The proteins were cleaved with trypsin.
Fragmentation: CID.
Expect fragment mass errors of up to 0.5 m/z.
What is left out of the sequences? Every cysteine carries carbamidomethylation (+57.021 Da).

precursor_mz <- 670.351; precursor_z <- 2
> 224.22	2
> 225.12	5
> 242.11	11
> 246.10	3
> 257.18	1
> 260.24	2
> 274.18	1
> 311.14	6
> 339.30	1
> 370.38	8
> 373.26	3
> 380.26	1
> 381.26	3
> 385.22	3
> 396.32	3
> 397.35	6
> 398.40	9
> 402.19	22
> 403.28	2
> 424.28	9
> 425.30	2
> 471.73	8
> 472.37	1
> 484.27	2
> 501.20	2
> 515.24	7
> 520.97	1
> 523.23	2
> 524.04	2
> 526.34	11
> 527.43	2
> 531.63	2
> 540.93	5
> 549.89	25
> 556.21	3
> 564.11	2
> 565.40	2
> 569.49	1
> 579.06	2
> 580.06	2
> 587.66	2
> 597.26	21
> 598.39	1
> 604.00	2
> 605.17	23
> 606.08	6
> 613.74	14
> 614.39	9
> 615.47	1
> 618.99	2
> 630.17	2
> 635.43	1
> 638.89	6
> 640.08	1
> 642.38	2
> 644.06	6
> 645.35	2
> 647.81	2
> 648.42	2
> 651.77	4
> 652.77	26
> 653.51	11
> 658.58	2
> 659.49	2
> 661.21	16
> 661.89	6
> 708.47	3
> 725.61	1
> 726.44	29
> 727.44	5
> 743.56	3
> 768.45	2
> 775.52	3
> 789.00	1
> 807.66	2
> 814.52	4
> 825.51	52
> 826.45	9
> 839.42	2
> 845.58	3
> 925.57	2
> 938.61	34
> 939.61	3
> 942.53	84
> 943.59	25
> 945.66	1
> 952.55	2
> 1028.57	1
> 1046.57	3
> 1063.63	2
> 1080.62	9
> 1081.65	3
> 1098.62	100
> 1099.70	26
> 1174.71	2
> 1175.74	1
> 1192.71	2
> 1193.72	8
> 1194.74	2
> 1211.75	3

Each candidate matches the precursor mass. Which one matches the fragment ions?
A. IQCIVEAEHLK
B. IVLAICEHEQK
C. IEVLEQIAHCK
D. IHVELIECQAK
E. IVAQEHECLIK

Answer: A

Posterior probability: 0.90
What each peak is: 225.12 is b2-NH3, 242.11 is b2, 260.24 is y2, 385.22 is b3-NH3, 397.35 is y3, 402.19 is b3, 403.28 is b3 isotope, 515.24 is b4, 526.34 is y4, 527.43 is y4 isotope, 549.89 is y9^2+, 613.74 is y10^2+, 614.39 is b5, 615.47 is b5 isotope, 661.21 is prec-H2O^2+, 708.47 is y6-H2O, 726.44 is y6, 727.44 is y6 isotope, 743.56 is b6, 814.52 is b7, 825.51 is y7, 826.45 is y7 isotope, 938.61 is y8, 939.61 is y8 isotope, 1080.62 is b9 or y9-H2O, 1098.62 is y9, 1099.70 is y9 isotope, 1193.72 is b10, 1194.74 is b10 isotope